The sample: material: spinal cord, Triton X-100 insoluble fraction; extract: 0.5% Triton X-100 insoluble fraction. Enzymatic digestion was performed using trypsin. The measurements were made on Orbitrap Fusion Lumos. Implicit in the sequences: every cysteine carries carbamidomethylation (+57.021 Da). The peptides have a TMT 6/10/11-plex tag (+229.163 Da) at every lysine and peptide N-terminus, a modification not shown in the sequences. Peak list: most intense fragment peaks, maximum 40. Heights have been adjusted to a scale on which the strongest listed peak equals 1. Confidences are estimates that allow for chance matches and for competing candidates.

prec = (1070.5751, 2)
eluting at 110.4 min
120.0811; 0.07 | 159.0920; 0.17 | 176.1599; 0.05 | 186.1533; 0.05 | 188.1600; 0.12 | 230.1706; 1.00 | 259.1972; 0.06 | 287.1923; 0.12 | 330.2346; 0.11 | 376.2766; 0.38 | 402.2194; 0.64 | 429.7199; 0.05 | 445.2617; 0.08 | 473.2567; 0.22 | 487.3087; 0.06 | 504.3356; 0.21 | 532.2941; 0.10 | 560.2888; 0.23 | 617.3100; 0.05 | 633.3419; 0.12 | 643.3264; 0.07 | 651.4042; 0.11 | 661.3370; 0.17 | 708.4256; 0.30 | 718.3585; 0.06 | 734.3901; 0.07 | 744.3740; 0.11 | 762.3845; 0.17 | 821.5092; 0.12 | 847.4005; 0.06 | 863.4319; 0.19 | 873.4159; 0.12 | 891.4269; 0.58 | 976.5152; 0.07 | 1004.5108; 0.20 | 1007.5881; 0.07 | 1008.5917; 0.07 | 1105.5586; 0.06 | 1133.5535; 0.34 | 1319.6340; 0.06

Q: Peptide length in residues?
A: Residue count: 15.

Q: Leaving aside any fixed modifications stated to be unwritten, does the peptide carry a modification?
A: No, none to report.

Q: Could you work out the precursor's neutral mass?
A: It is 2139.136 Da, since (m/z − 1.00728) × 2 gives that value.

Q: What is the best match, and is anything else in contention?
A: GDASTTEIEWLGFQK
Posterior probability: 0.99
Lower-ranked matches: none in contention

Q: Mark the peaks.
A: 120.08 = immonium F, 159.09 = immonium W, 230.17 = cleaved tag, 259.20 = a1, 287.19 = b1, 376.28 = y1, 402.22 = b2, 445.26 = a3, 473.26 = b3, 487.31 = y2-NH3, 504.34 = y2, 532.29 = a4, 560.29 = b4, 633.34 = a5, 643.33 = b5-H2O, 651.40 = y3, 661.34 = b5, 708.43 = y4, 734.39 = a6, 744.37 = b6-H2O, 762.38 = b6, 821.51 = y5, 863.43 = a7, 873.42 = b7-H2O, 891.43 = b7, 976.52 = a8, 1004.51 = b8, 1007.59 = y6, 1008.59 = y6 M+1, 1105.56 = a9, 1133.55 = b9, 1319.63 = b10